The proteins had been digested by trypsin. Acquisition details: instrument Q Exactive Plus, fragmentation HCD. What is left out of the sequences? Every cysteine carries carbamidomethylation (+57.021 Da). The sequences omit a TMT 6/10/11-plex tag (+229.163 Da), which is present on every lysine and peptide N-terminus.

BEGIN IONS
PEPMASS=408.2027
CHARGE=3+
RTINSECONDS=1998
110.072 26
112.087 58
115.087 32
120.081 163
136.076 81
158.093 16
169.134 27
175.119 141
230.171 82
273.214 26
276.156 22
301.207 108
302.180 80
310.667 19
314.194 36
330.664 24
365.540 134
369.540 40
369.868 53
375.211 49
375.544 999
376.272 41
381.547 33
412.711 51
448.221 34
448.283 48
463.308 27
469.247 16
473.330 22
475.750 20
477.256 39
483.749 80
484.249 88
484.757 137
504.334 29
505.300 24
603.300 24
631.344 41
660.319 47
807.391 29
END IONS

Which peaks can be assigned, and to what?
y1	175.119
y4^2	276.156
b1	301.207
b3	505.300
y1-NH3	158.093
y2-NH3	314.194
y3-NH3	477.256
y5-H3PO4^2	310.667
y7-H3PO4^2	412.711
b5-H3PO4	631.344
a1	273.214
precursor-H3PO4^3	375.544
immonium R-NH3	112.087
immonium F	120.081
immonium Y	136.076
cleaved tag	230.171

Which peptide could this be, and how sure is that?
1. AFGS[Phospho]GYRR, very high

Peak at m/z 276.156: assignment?
Peak m/z 276.156 -> y4^2: the last 4 residues (GYRR), charge 2+.